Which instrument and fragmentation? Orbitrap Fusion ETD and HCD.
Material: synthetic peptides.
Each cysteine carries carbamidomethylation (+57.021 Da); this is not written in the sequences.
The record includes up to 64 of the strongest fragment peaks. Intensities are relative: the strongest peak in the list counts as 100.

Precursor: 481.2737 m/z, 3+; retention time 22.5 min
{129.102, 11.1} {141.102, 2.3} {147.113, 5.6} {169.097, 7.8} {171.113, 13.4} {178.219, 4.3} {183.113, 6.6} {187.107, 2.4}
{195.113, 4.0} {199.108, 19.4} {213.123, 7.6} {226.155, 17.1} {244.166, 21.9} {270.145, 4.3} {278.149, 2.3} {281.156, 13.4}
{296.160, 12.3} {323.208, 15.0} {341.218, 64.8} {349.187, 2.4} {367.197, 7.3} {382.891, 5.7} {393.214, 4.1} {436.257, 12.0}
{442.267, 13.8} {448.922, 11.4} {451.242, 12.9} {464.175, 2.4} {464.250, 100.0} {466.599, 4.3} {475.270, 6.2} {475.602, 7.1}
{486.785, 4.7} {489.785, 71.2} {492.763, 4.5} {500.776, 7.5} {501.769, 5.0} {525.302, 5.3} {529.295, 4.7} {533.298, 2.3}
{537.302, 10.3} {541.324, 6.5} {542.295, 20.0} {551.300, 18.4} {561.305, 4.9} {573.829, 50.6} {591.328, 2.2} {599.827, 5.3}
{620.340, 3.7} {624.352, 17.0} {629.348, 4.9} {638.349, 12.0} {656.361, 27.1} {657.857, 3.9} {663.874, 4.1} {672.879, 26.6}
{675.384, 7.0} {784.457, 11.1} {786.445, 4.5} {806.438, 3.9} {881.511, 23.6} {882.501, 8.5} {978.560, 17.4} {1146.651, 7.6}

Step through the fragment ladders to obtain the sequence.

The precursor appears at m/z 481.2737 with charge 3+; its neutral mass is 1440.799 Da.

y series read C-terminus first; origin at water plus a proton (19.018):
y1 147.113: +128.095 = K
y2 244.166: +97.053 = P
y3 341.218: +97.052 = P
y4 442.267: +101.049 = T
y6 656.361: +214.094 = maybe D + V; order not shown
y7 784.457: +128.096 = K
y8 881.511: +97.054 = P
y9 978.560: +97.049 = P
y11 1146.651: +168.091 = maybe A + P; order not shown
Subtracting the last y ion from MH+: 295.16 = a gap, not read here

b series (read from the N-terminus; start 1.007, a proton):
b2 195.113: +194.106 = perhaps P + P
b3 296.160: +101.047 = T
b4 393.214: +97.054 = P
b5 464.250: +71.036 = A
b6 561.305: +97.055 = P
b8 786.445: +225.140 = maybe K + P; order not shown

Partial sequence: {194.106}TPAPPK{214.094}TPPK.

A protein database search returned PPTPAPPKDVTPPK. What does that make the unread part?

194.106: PP, 194.106 by calculation
214.094: DV, 214.095 by calculation
Calculated mass 1440.798 Da; observed 1440.799 Da.

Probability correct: 0.99
Marked peaks:
| m/z | ion |
|---|---|
| 129.10 | y1-H2O |
| 141.10 | int. PA-CO |
| 147.11 | y1 |
| 169.10 | int. PA |
| 171.11 | y3^2+ |
| 195.11 | b2 |
| 199.11 | int. PT |
| 213.12 | y4-NH3^2+ |
| 226.16 | y2-H2O |
| 244.17 | y2 |
| 270.15 | int. TPA |
| 278.15 | b3-H2O |
| 296.16 | b3 |
| 323.21 | y3-H2O |
| 341.22 | y3 |
| 367.20 | int. PTPA |
| 382.89 | y11^3+ |
| 393.21 | b4 |
| 436.26 | a5 |
| 442.27 | y4 |
| 448.92 | y13^3+ |
| 451.24 | b9^2+ |
| 464.25 | b5 |
| 475.27 | precursor-H2O^3+ |
| 475.60 | precursor-NH3^3+ |
| 489.79 | y9^2+ |
| 500.78 | b10^2+ |
| 525.30 | y10^2+ |
| 537.30 | int. PPKDV |
| 542.30 | b11-H2O^2+ |
| 551.30 | b11^2+ |
| 561.31 | b6 |
| 573.83 | y11^2+ |
| 599.83 | b12^2+ |
| 624.35 | y12^2+ |
| 638.35 | y6-H2O |
| 656.36 | y6 |
| 663.87 | y13-H2O^2+ |
| 672.88 | y13^2+ |
| 784.46 | y7 |
| 786.45 | b8 |
| 881.51 | y8 |
| 882.50 | y8 isotope |
| 978.56 | y9 |
| 1146.65 | y11 |